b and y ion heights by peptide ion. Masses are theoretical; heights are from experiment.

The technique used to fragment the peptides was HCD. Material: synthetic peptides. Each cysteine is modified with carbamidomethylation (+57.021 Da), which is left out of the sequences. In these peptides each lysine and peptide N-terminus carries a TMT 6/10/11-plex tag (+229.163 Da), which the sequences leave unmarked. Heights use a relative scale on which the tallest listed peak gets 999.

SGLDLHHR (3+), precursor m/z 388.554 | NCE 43
156.593 ... 40 = y(2)(2+);
175.119 ... 999 = y(1);
225.122 ... 300 = y(3)(2+);
312.178 ... 739 = y(2);
317.202 ... 260 = b(1);
374.224 ... 779 = b(2);
449.237 ... 330 = y(3);
487.308 ... 310 = b(3);
562.321 ... 80 = y(4);
602.335 ... 849 = b(4);
677.348 ... 50 = y(5)

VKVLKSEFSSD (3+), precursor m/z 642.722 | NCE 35
134.045 ... 222 = y(1);
221.077 ... 740 = y(2);
308.109 ... 222 = y(3);
329.239 ... 629 = b(1);
343.752 ... 888 = b(2)(2+);
393.286 ... 999 = b(3)(2+);
449.828 ... 629 = b(4)(2+);
455.177 ... 74 = y(4);
628.457 ... 518 = b(5)(2+);
671.973 ... 111 = b(6)(2+);
686.497 ... 74 = b(2);
736.494 ... 555 = b(7)(2+);
785.565 ... 74 = b(3);
799.464 ... 444 = y(10)(2+);
810.029 ... 333 = b(8)(2+);
853.545 ... 296 = b(9)(2+);
898.649 ... 37 = b(4);
1028.510 ... 222 = y(7);
1141.594 ... 148 = y(8);
1240.662 ... 111 = y(9)

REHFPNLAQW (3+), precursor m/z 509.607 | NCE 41
205.097 ... 130 = y(1);
326.690 ... 80 = b(3)(2+);
400.224 ... 140 = b(4)(2+);
448.751 ... 70 = b(5)(2+);
505.772 ... 999 = b(6)(2+);
515.314 ... 30 = b(2);
562.314 ... 100 = b(7)(2+);
597.833 ... 40 = b(8)(2+);
652.373 ... 70 = b(3);
799.441 ... 90 = b(4);
1010.537 ... 80 = b(6);
1123.621 ... 20 = b(7)

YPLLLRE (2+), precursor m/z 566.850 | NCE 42
148.060 ... 50 = y(1);
304.162 ... 120 = y(2);
393.234 ... 999 = b(1);
417.246 ... 80 = y(3);
490.286 ... 160 = b(2);
493.323 ... 60 = b(6)(2+);
530.330 ... 110 = y(4);
603.370 ... 889 = b(3);
643.414 ... 70 = y(5);
716.454 ... 539 = b(4);
740.466 ... 649 = y(6);
829.539 ... 100 = b(5)

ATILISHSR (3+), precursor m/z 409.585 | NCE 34
175.119 ... 140 = y(1);
200.109 ... 130 = y(3)(2+);
243.625 ... 150 = y(4)(2+);
262.151 ... 160 = y(2);
300.167 ... 50 = y(5)(2+);
301.207 ... 110 = b(1);
356.709 ... 20 = y(6)(2+);
399.210 ... 220 = y(3);
402.255 ... 719 = b(2);
486.242 ... 949 = y(4);
515.339 ... 999 = b(3);
599.326 ... 380 = y(5);
628.423 ... 440 = b(4);
712.410 ... 70 = y(6);
741.507 ... 20 = b(5)

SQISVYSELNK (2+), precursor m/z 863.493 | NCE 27
317.202 ... 420 = b(1);
376.276 ... 719 = y(1);
445.261 ... 939 = b(2);
490.319 ... 549 = y(2);
558.345 ... 969 = b(3);
603.403 ... 450 = y(3);
645.377 ... 579 = b(4);
732.445 ... 330 = y(4);
744.445 ... 999 = b(5);
819.477 ... 859 = y(5);
907.509 ... 599 = b(6);
982.541 ... 919 = y(6);
994.541 ... 170 = b(7);
1081.609 ... 290 = y(7);
1123.583 ... 300 = b(8);
1168.641 ... 979 = y(8);
1236.667 ... 220 = b(9);
1281.725 ... 230 = y(9)

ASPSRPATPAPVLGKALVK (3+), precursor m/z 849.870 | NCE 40
301.207 ... 260 = b(1);
364.716 ... 60 = b(5)(2+);
376.276 ... 999 = y(1);
388.239 ... 280 = b(2);
475.344 ... 300 = y(2);
485.292 ... 60 = b(3);
508.865 ... 50 = y(5)(2+);
537.376 ... 190 = y(6)(2+);
572.324 ... 90 = b(4);
583.330 ... 140 = b(10)(2+);
588.428 ... 180 = y(3);
593.918 ... 180 = y(7)(2+);
631.856 ... 150 = b(11)(2+);
659.465 ... 310 = y(4);
681.391 ... 180 = b(12)(2+);
691.979 ... 230 = y(9)(2+);
728.425 ... 170 = b(5);
737.933 ... 100 = b(13)(2+);
766.443 ... 30 = b(14)(2+);
776.024 ... 90 = y(11)(2+);
910.592 ... 70 = y(14)(2+);
945.072 ... 380 = b(15)(2+);
980.591 ... 410 = b(16)(2+);
997.563 ... 40 = b(8);
1037.133 ... 270 = b(17)(2+);
1073.745 ... 230 = y(6);
1080.685 ... 30 = y(17)(2+);
1086.667 ... 120 = b(18)(2+);
1124.201 ... 40 = y(18)(2+);
1165.653 ... 220 = b(10);
1186.829 ... 140 = y(7);
1285.897 ... 50 = y(8);
1361.774 ... 70 = b(12);
1382.950 ... 100 = y(9);
1474.858 ... 50 = b(13);
1531.879 ... 50 = b(14);
1551.040 ... 60 = y(11)

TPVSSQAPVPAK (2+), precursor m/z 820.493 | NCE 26
331.218 ... 749 = b(1);
376.276 ... 210 = y(1);
447.313 ... 20 = y(2);
527.339 ... 140 = b(3);
544.366 ... 999 = y(3);
614.371 ... 100 = b(4);
655.388 ... 350 = y(11)(2+);
701.403 ... 80 = b(5);
740.487 ... 689 = y(5);
829.462 ... 210 = b(6);
900.499 ... 500 = b(7);
939.582 ... 50 = y(7);
1026.615 ... 90 = y(8);
1096.620 ... 430 = b(9);
1113.646 ... 100 = y(9);
1212.715 ... 10 = y(10);
1264.710 ... 70 = b(11);
1309.768 ... 420 = y(11)